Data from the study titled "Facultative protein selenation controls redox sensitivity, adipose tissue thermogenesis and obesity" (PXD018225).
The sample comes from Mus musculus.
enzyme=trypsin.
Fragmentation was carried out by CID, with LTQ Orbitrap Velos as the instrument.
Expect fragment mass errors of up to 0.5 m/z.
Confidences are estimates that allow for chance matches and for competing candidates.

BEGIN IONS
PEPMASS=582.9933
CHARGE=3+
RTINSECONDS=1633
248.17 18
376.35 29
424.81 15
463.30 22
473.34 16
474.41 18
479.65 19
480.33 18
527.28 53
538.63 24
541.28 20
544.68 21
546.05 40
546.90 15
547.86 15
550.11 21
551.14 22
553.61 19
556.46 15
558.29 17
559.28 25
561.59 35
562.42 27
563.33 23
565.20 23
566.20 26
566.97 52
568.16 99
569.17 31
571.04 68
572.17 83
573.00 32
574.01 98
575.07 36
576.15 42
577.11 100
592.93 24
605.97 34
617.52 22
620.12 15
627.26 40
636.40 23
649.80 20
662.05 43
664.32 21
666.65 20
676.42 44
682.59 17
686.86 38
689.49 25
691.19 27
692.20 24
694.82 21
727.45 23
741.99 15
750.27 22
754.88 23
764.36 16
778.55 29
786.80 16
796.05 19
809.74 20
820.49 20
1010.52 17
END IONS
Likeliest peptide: (+229.16)-AGNGQEATITVTVTR (strong)
PTMs: a TMT 6/10/11-plex tag on the N-terminus
Backbone bonds with an ion: 5 of 14
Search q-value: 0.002
Protein match: Basement membrane-specific heparan sulfate proteoglycan core protein (Hspg2, E9PZ16)
Organism: Mus musculus
Observed mass: 1745.958 Da
Residues the ladder does not order: A1-Q5, E6-T8, T10-V11, V13-R15
Ions assigned:
676.42  y6
546.05  y10++
479.65  b8++
636.40  b11++
686.86  b12++
558.29  y5-NH3
527.28  b9-H2O++
577.11  p-H2O+++